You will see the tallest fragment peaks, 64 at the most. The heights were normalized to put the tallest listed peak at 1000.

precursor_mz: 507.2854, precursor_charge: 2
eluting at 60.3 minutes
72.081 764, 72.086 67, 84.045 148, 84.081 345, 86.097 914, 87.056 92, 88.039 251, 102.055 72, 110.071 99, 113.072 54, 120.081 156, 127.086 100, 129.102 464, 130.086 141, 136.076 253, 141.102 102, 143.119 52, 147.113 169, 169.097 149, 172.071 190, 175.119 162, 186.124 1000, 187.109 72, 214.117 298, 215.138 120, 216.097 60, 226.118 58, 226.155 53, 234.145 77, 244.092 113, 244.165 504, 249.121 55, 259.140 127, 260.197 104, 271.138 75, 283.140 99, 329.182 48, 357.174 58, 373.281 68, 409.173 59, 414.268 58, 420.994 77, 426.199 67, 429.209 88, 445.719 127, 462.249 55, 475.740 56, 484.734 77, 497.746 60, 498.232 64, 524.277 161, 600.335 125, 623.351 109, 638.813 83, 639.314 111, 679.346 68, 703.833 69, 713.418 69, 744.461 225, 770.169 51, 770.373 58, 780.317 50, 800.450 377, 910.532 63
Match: NVSIGEGIPK
Confidence in the match: 99%
Runners-up: n/a
Modified residues: none
Formula: C44H76N12O15
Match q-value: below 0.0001
From protein: 3-dehydroquinate dehydratase (aroD, A0ABM5LYJ9)
Protein positions: 8-17
Organism: Bacillus atrophaeus
Ions assigned: V immonium (72.08), E-H2O immonium (84.05), K-NH3 immonium (84.08), L/I immonium (86.10), a1 (87.06), E immonium (102.06), y1-H2O (129.10), y1-NH3 (130.09), y1 (147.11), VS-H2O internal (169.10), a2 (186.12), VS internal (187.11), b2 (214.12), y2-H2O (226.16), GEG internal (244.09), y2 (244.17), b3-H2O (283.14), IGEG internal (357.17), y4 (414.27), y6 (600.34), b7-H2O (639.31), y7 (713.42), y8 (800.45)

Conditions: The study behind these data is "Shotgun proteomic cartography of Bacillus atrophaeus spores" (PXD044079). The material is from Bacillus atrophaeus ATCC 9372. Digestion enzyme: trypsin. Spectra from Q Exactive HF.